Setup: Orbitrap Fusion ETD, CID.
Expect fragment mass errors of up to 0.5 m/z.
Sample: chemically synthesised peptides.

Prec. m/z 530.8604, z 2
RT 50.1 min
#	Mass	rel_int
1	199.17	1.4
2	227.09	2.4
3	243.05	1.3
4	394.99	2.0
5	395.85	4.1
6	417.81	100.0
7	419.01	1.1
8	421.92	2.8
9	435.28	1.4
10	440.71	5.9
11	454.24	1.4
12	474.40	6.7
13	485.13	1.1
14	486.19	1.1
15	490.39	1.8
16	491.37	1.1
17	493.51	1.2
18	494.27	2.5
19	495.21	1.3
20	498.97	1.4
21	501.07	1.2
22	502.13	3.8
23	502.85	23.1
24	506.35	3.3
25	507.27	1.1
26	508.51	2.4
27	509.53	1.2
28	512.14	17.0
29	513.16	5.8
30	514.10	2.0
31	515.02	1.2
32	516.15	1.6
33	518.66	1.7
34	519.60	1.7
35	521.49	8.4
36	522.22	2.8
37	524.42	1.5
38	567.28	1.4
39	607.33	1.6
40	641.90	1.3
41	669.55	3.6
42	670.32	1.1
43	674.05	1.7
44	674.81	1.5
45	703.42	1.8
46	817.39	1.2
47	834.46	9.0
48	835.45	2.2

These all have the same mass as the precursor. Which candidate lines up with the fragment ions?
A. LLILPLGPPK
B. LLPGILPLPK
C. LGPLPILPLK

B, that is, LLPGILPLPK. Looking at matched b and y ions, we get 5 for A, 9 for B and 1 for C.

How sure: fairly high
Annotation: 417.81 = y8^2, 474.40 = y9^2, 494.27 = b5, 521.49 = p-H2O^2, 834.46 = y8, 835.45 = y8+i